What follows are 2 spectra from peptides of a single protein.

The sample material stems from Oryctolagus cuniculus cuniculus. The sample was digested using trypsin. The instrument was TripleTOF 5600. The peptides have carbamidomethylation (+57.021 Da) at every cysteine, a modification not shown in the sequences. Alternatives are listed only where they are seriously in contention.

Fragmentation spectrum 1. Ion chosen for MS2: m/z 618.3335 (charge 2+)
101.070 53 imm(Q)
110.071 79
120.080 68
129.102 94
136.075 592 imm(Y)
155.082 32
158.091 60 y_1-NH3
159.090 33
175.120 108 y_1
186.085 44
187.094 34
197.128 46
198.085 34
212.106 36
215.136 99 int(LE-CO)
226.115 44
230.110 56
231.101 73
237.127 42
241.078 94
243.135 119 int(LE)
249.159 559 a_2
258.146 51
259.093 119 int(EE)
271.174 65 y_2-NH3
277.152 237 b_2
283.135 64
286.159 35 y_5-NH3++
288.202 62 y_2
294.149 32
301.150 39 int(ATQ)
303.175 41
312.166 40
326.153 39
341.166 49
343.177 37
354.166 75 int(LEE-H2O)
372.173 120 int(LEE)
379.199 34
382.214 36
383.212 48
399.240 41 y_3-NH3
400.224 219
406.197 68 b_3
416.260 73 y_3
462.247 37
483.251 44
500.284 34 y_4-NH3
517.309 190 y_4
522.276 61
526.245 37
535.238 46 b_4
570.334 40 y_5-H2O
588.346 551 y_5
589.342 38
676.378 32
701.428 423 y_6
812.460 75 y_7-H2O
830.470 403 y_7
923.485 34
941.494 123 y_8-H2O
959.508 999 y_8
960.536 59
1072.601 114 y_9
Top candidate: YLEEIATQIR
Certainty: very strong

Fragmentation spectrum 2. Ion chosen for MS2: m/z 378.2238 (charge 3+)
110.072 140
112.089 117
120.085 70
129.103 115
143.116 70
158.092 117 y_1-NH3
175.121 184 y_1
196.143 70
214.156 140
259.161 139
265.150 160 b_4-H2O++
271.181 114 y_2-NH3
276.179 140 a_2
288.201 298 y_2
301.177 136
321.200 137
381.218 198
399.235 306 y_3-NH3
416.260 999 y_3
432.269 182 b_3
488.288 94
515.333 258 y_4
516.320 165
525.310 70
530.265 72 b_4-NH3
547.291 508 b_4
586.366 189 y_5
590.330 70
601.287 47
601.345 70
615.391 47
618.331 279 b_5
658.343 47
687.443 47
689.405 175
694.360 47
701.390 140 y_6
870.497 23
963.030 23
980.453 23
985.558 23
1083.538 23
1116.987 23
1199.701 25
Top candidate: RFKDAVQLR
Certainty: very strong

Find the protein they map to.
ATP-dependent 6-phosphofructokinase, platelet type (PFKP, P47859).

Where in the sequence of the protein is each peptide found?
RFKDAVQLR (375-383), YLEEIATQIR (487-496).

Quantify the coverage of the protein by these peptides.
19 of its 791 residues (2%).